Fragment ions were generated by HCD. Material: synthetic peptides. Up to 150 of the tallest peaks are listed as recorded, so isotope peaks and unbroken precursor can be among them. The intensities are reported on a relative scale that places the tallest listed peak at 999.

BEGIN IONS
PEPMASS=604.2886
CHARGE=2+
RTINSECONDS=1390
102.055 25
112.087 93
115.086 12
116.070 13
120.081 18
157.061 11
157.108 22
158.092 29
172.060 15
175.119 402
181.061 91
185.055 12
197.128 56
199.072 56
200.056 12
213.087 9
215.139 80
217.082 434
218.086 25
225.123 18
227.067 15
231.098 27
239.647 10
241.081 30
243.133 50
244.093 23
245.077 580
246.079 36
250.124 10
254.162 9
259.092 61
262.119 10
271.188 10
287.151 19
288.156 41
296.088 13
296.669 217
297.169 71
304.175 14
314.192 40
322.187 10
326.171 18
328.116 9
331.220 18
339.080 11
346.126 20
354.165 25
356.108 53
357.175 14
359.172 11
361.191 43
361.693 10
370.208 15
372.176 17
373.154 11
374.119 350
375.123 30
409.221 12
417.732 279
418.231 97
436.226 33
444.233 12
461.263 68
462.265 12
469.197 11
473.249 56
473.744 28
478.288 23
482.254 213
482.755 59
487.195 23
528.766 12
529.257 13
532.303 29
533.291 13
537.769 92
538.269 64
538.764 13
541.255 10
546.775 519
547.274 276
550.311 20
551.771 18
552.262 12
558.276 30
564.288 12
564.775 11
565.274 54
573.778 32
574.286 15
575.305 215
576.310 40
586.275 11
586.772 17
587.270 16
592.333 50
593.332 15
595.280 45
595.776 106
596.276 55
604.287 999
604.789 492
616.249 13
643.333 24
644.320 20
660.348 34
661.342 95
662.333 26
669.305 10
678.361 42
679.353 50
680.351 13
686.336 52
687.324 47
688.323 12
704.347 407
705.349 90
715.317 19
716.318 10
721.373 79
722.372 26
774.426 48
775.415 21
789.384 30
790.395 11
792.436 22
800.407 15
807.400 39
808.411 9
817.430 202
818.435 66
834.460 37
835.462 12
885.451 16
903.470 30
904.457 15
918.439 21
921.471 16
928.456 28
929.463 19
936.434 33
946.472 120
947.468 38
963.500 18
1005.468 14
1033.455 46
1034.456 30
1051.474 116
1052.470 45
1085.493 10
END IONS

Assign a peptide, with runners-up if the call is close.
#1 DEEIENFRR (confidence 0.99)

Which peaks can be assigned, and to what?
102.055 immonium E, 112.087 immonium R-NH3, 120.081 immonium F, 157.108 y1-H2O+, 158.092 y1-NH3+, 175.119 y1+, 215.139 internal EI-CO, 217.082 a2+, 218.086 a2+ 13C, 225.123 internal EI-H2O, 227.067 b2-H2O+, 231.098 internal EE-CO, 241.081 internal EE-H2O, 243.133 internal EI, 244.093 internal EN, 245.077 b2+, 246.079 b2+ 13C, 259.092 internal EE, 262.119 internal NF, 288.156 y4-NH3++, 296.669 y4++, 297.169 y4++ 13C, 304.175 internal FR, 314.192 y2-NH3+, 331.220 y2+, 346.126 a3+, 354.165 internal EEI-H2O, 356.108 b3-H2O+, 357.175 internal IEN, 361.191 y5++, 361.693 y5++ 13C, 372.176 internal EEI, 374.119 b3+, 375.123 b3+ 13C, 409.221 y6-NH3++, 417.732 y6++, 418.231 y6++ 13C, 461.263 y3-NH3+, 462.265 y3-NH3+ 13C, 469.197 b4-H2O+, 473.249 y7-H2O++, 473.744 y7-NH3++, 478.288 y3+, 482.254 y7++, 482.755 y7++ 13C, 537.769 y8-H2O++, 538.269 y8-H2O++ 13C, 546.775 y8++, 547.274 y8++ 13C, 575.305 y4-NH3+, 576.310 y4-NH3+ 13C, 592.333 y4+, 593.332 y4+ 13C, 595.280 p-H2O++, 595.776 p-NH3++, 596.276 p-NH3++ 13C, 604.287 p++, 604.789 p++ 13C, 616.249 b5+, 704.347 y5-NH3+, 705.349 y5-NH3+ 13C, 721.373 y5+, 722.372 y5+ 13C, 817.430 y6-NH3+, 818.435 y6-NH3+ 13C, 834.460 y6+, 835.462 y6+ 13C, 946.472 y7-NH3+, 947.468 y7-NH3+ 13C, 963.500 y7+, 1005.468 a8+, 1033.455 b8+, 1034.456 b8+ 13C

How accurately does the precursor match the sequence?
The error is -0.2 ppm, given a calculated m/z of 604.2887.